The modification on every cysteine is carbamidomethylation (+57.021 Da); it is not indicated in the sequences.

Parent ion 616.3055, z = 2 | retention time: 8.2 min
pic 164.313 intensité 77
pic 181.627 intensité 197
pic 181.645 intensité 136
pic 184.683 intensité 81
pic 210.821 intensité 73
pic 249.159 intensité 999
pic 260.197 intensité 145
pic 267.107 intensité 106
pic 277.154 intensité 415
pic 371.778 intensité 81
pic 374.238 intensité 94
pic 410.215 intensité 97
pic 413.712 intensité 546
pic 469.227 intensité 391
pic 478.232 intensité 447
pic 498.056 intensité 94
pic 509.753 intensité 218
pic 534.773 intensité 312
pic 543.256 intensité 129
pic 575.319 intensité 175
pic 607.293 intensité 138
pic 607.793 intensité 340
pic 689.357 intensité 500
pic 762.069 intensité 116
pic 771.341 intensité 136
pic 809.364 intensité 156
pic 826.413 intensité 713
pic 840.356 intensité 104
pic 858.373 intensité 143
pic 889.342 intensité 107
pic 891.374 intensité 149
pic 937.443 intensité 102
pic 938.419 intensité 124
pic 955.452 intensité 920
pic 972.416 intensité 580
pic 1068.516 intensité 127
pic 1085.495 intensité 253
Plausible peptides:
* YLEHNNSNIK (99%)
Molecular formula: C53H82N16O18; Calculated mass: 1230.5993 Da; Precursor error: -2.3 ppm; Bond coverage: 9 of 9; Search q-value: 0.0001; Species: Saccharomyces cerevisiae
Fragment assignments: y2 260.197; y3 374.238; y5 575.319; y6 689.357; y7 826.413; y7 2+ 413.712; y8 955.452; y8 2+ 478.232; y9 2+ 534.773; b2 277.154; b4 543.256; b6 771.341; b7 858.373; b8 972.416; b9 1085.495; y8-H2O 937.443; y8-H2O 2+ 469.227; b7-H2O 840.356; a2 249.159; precursor-NH3 2+ 607.793; EH internal 267.107

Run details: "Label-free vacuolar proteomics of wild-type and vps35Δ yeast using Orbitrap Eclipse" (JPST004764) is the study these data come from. Sample: Saccharomyces cerevisiae. The study asks which proteins, especially retromer cargoes, accumulate in the vacuole when the retromer subunit Vps35 is missing. Vacuoles were isolated from wild-type and vps35 deletion budding yeast grown to stationary phase and compared by label-free proteomics. The sample: strain: BY4741; material: isolated vacuoles; genotype: vps35 deletion; time: stationary phase. The proteins underwent trypsin digestion. Fragmentation was carried out by HCD, with Orbitrap Eclipse as the instrument.